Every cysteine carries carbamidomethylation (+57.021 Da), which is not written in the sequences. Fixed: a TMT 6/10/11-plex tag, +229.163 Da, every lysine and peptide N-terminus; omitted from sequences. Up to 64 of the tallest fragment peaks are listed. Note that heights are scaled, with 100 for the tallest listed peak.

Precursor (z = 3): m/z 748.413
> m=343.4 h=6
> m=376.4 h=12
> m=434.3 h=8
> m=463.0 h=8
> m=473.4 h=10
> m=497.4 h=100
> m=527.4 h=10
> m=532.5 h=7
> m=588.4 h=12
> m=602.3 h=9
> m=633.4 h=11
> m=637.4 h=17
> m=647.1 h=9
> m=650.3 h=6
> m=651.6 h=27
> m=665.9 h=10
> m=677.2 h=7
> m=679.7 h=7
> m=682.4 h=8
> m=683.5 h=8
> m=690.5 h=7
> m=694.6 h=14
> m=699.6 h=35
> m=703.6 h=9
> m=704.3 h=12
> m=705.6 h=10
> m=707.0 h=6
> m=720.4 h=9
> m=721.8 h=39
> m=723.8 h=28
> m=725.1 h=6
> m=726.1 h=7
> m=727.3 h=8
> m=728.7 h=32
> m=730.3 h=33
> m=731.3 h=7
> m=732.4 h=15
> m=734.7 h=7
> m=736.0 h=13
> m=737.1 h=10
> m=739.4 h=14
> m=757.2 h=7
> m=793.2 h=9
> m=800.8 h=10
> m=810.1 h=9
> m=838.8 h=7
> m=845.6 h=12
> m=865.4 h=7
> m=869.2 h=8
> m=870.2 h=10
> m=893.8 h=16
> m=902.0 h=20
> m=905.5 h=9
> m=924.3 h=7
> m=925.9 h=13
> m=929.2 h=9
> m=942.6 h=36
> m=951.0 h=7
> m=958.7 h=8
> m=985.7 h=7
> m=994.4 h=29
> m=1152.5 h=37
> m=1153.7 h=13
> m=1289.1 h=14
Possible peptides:
1. IIAPSRGS[+79.9663]PLPVLSWANR | 95%
Theoretical neutral mass: 2242.2190 Da; Matched intensity: 42%; Bonds covered: 8 of 17; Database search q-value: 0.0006; Protein match: G1/S-specific cyclin-E1 (CCNE1, P24864); Neutral mass: 2242.217 Da
What each peak is: 633.4 = y5, 845.6 = y7, 942.6 = y8, 1152.5 = y10, 951.0 = y17^2, 343.4 = b1, 527.4 = b3, 434.3 = b6^2, 463.0 = b7^2, 699.6 = b11^2, 902.0 = y17-H3PO4^2, 497.4 = b8-H3PO4^2, 602.3 = b10-H3PO4^2, 757.2 = b13-H3PO4^2, 800.8 = b14-H3PO4^2, 893.8 = b15-H3PO4^2, 929.2 = b16-H3PO4^2, 683.5 = a5, 651.6 = b10^2 or y11-H2O^2, 1153.7 = y10 13C

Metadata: Organism(s): Homo sapiens. Sample conditions: strain: HEK293T; material: cells; extract: phosphopeptide enrichment (Fe-NTA); fraction: 1. Cleaved with trypsin. The peptide ions were fragmented by CID; the mass spectrometer was Orbitrap Fusion Lumos. Fragments were measured at unit resolution, so match them within 0.5 m/z.